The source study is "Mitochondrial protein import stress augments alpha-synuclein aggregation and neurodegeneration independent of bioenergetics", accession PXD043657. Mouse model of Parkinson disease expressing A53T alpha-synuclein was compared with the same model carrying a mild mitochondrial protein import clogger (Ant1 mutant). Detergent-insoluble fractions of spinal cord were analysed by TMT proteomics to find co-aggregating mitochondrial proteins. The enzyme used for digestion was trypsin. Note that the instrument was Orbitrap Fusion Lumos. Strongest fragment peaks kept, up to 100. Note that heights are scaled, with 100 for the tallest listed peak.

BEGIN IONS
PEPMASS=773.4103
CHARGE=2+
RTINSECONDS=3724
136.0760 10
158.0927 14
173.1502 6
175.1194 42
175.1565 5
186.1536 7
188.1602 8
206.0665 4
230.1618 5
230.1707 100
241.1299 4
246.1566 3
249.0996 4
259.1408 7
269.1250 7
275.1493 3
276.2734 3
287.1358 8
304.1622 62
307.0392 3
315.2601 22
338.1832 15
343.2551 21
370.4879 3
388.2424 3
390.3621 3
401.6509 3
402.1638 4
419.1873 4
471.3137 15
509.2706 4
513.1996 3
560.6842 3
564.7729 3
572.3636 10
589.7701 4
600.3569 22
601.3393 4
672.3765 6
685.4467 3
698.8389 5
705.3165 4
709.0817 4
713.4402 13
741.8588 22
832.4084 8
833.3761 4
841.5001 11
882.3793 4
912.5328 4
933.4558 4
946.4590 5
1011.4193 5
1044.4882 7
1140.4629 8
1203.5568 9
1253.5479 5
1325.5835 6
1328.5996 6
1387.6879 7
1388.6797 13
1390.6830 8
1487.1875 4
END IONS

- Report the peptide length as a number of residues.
  The peptide has 11 residues.

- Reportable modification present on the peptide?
  Yes (a TMT 6/10/11-plex tag on the N-terminus).

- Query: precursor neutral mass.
  The m/z less the proton mass (1.00728), all multiplied by 2, is 1544.806 Da.

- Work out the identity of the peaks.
  175.12: y1+ | 304.16: y2+ | 419.19: y3+ | 705.32: y6+ | 833.38: y7+ | 946.46: y8+ | 1203.56: y10+ | 343.26: b1+ | 471.31: b2+ | 600.36: b3+ | 713.44: b4+ | 841.50: b5+ | 912.53: b6+ | 158.09: y1-NH3+ | 287.14: y2-NH3+ | 402.16: y3-NH3+ | 315.26: a1+ | 572.36: a3+ | 685.45: a4+ | 230.17: whole tag

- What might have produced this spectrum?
  1. (tmt)-IQELQASQDER, probability 0.99

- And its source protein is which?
  Mitotic spindle assembly checkpoint protein MAD1 (Mad1l1, Q9WTX8), residues 208 to 218.

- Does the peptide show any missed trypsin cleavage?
  Zero.